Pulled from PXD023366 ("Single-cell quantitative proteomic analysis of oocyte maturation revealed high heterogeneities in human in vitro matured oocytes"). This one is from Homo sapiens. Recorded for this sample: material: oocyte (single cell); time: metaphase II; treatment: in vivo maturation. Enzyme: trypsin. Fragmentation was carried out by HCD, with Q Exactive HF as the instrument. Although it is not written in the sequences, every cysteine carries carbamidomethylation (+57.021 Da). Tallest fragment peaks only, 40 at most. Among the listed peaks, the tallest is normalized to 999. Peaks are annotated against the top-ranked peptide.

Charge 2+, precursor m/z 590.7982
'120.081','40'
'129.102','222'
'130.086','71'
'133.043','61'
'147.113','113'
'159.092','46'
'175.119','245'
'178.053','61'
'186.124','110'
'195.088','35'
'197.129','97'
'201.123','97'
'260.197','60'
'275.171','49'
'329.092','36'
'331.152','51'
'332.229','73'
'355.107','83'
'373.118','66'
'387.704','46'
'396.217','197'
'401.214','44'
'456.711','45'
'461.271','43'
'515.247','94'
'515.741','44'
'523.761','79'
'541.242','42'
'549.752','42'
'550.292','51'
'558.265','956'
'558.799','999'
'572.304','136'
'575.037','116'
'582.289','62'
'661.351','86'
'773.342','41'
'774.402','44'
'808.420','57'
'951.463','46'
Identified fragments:
175.119 y(1) +R
401.214 y(3) +PE
396.217 y(6)^2 +PHR
774.402 y(6)-NH3
387.704 y(6)-NH3^2
197.129 b(2)-CH4SO
558.799 p-CH4SO^2
582.289 p-NH3^2
Assignment: LM[+15.9949]EPHRPER, probable
Modifications: oxidation on M2; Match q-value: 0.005; Source protein: Protein phosphatase 1F (PPM1F, P49593); Protein positions: 288-296; Organism: Homo sapiens; Observed mass: 1179.582 Da; Residues whose order the peaks leave open: L1-E3, P4-R6, P7-E8